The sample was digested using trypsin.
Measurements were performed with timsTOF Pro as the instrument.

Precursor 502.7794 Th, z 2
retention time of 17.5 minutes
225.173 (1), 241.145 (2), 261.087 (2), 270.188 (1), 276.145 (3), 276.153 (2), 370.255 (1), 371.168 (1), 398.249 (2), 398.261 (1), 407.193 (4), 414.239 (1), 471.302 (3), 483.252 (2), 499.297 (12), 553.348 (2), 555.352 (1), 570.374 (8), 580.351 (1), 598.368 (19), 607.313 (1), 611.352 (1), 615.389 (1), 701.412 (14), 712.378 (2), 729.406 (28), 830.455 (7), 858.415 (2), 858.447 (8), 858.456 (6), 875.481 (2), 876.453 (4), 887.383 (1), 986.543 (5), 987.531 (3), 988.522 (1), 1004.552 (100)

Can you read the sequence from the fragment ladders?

The 2+ precursor at m/z 502.7794 corresponds to a neutral mass of 1003.544 Da.

Start at 19.018 (water plus a proton) and follow the y series from the C-terminus:
y2 276.153: +257.135 = a gap consistent with A + W, or E + K, or R + T
y3 407.193: +131.040 = M
y5 607.313: +200.120 = a gap consistent with L/I + S, or T + V
Subtract the last y ion from the whole peptide (MH+): 397.24 = a gap of unknown composition

b-ion ladder, read starting at the N-terminus, from a single proton (1.007):
b2 270.188: +269.181 = a gap consistent with L/I + R
b3 398.249: +128.061 = Q
b4 499.297: +101.048 = T
b5 598.368: +99.071 = V
b6 729.406: +131.038 = M
b7 858.447: +129.041 = E
Delta (MH+ - H2O - last b): 128.09 = K

Result: {269.181}QTVMEK, incomplete where a mass is shown.

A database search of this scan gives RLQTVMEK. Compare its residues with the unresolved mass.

Gap 269.181 -> RL (269.185)
The whole peptide comes to 1003.548 Da, against 1003.544 measured.

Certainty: 99%
What each peak is:
- b4-H2O++, 241.145
- b2, 270.188
- y2, 276.153
- a3, 370.255
- b3, 398.249
- y3, 407.193
- a4, 471.302
- b4, 499.297
- a5, 570.374
- b5-H2O, 580.351
- b5, 598.368
- y5, 607.313
- a6, 701.412
- b6-NH3, 712.378
- b6, 729.406
- y7-H2O, 830.455
- b7, 858.447
- p, 1004.552